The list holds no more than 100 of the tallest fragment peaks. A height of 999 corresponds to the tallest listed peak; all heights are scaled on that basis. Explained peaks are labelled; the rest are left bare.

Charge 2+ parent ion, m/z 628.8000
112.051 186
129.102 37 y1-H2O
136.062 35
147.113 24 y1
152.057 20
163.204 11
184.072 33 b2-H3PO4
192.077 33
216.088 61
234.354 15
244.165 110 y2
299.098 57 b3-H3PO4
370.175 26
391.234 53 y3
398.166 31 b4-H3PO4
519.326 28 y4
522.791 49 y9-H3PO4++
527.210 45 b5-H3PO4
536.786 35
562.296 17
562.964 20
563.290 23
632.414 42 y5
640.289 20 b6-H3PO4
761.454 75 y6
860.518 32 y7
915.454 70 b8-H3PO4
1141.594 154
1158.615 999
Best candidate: NS[+79.9663]DVEIKFPK [confident]
Modified residues: phosphorylation on S2 | Monoisotopic mass: 1255.5850 Da | Error: +0.4 ppm | Intensity explained: 30% | Backbone bonds with an ion: 7 of 9 | Residues the ladder does not order: N1-D3

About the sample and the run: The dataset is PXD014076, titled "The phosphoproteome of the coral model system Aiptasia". The material is from Exaiptasia diaphana. Digest: trypsin. Peaks come from MaxQuant's processed lists, in which most multiply charged fragments are given as 1+.